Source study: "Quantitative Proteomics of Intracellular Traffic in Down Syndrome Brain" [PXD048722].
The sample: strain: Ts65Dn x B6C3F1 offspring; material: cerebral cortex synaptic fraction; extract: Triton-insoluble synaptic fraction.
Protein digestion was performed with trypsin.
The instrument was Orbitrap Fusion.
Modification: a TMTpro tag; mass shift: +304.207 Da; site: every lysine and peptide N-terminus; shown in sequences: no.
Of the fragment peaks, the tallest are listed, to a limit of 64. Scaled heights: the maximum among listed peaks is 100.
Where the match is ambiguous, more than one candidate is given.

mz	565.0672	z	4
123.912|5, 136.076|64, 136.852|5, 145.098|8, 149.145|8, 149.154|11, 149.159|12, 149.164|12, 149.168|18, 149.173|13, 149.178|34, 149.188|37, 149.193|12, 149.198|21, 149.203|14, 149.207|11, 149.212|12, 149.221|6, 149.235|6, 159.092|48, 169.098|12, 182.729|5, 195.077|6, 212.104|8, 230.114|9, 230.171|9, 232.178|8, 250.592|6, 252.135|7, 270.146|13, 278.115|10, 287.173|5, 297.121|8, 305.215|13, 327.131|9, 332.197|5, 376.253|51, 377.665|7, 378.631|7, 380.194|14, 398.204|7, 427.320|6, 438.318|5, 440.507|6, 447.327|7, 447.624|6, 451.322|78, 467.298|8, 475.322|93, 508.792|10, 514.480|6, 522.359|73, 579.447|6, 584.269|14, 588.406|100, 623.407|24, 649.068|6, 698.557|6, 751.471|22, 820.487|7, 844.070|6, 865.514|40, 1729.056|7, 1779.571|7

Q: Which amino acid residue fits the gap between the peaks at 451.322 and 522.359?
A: A residue mass of 71.037, that of alanine (A), matches the observed gap of 71.037.

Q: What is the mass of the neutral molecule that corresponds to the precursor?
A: A neutral mass of 2256.240 Da follows from (m/z − 1.00728) × 4.

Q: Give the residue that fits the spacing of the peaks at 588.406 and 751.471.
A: The residue mass of tyrosine (Y) is 163.063, which matches the gap of 163.065.

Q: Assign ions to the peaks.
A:
- imm Y, 136.076
- imm W, 159.092
- internal PA, 169.098
- internal NP, 212.104
- internal TQ, 230.114
- internal PAT-H2O, 252.135
- internal PAT, 270.146
- internal YN, 278.115
- intact tag, 305.215
- b1, 376.253
- internal PATQ, 398.204
- a2, 447.327
- y1, 451.322
- b2, 475.322
- y2, 522.359
- internal PATQAD, 584.269
- b3, 588.406
- y3, 623.407
- b4, 751.471
- b5, 865.514

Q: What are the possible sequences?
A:
1. AVIYNPATQADWTAK, 0.99